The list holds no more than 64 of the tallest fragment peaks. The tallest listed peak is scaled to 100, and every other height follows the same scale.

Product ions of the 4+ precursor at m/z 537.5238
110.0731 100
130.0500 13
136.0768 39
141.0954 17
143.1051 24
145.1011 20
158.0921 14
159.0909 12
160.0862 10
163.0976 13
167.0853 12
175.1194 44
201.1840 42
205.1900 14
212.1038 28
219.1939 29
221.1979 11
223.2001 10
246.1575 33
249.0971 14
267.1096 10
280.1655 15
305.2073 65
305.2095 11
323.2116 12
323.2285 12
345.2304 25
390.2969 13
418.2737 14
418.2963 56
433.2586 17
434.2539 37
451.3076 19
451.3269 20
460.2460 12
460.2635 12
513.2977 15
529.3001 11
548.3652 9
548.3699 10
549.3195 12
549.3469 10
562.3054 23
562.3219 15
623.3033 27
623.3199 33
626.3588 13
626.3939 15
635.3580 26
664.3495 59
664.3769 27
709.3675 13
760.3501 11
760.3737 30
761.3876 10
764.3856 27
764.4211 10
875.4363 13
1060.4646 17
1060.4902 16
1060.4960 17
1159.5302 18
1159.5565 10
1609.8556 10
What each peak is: 110.0731 [immonium H]; 136.0768 [immonium Y]; 158.0921 [y1-17]; 175.1194 [y1]; 246.1575 [y2]; 345.2304 [y3]; 390.2969 [a1]; 418.2963 [b1]; 460.2460 [y4]; 549.3469 [b2]; 623.3199 [y5]; 664.3769 [b3]; 760.3737 [y6]; 1060.4902 [y9]; 1159.5565 [y10]
Possible sequences: {"[iTRAQ8plex]-IMDPNIVGNEHYDVAR": "99%"}
Modified residues: an iTRAQ 8-plex tag on the N-terminus; Elemental formula: C86[13C]7H147N26[15N]O29S; Calculated mass: 2146.0784 Da; Intensity explained: 34%; Measured neutral mass: 2146.066 Da; Order not fixed by the main ion series: P4-I6, G8-E10

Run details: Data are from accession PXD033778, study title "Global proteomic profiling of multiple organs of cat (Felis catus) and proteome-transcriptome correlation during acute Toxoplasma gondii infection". The sample originates from Felis catus. Cleavage enzyme: trypsin. The peptides were measured on TripleTOF 5600.